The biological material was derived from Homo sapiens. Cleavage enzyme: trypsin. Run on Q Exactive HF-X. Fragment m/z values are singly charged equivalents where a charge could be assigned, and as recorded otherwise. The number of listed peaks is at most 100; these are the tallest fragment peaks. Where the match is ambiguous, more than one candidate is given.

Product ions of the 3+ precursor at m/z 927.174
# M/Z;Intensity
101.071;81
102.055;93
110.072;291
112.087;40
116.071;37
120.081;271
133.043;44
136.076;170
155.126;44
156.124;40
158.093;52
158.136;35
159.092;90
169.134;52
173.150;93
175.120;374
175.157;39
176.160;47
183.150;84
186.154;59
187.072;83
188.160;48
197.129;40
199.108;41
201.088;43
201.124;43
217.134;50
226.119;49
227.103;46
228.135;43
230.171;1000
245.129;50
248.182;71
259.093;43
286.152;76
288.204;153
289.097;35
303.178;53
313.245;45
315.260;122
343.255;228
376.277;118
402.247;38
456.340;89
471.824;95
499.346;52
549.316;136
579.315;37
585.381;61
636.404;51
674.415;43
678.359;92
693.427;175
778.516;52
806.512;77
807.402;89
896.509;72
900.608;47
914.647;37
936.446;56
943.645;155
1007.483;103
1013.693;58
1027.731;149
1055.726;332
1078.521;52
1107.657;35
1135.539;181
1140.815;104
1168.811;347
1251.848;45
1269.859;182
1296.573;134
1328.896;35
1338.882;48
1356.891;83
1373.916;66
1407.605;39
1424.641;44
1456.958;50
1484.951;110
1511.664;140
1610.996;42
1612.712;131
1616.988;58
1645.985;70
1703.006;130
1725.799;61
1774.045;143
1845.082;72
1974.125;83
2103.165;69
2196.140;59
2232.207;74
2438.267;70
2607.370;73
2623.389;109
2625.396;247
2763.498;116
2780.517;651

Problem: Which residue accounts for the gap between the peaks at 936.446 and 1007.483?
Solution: Observed 71.037, residue mass 71.037, matched to alanine (A).

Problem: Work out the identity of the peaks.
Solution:
y(1)	175.120
y(2)	303.178
y(3)	402.247
y(4)	549.316
y(5)	678.359
y(6)	807.402
y(7)	936.446
y(8)	1007.483
y(9)	1078.521
y(10)	1135.539
b(1)	343.255
b(2)	456.340
b(3)	585.381
b(4)^2	471.824
b(5)	1055.726
b(6)	1168.811
b(7)	1269.859
b(8)	1356.891
b(9)	1484.951
y(1)-NH3	158.093
y(2)-NH3	286.152
b(7)-H2O	1251.848
b(8)-H2O	1338.882
a(1)	315.260
a(5)	1027.731
a(6)	1140.815
a(8)	1328.896
a(9)	1456.958
int. C[Carbamidomethyl]GA	289.097
immonium Q	101.071
immonium E	102.055
immonium R-NH3	112.087
immonium F	120.081
immonium C(cam)	133.043
tag ion	230.171

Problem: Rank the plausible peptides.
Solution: {"[TMT6plex]-LLEK[TMT6plex]LLTSQC[Carbamidomethyl]GAAEEEFVQR": "99%"}

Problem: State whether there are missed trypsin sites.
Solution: The sequence shows 1: after K4.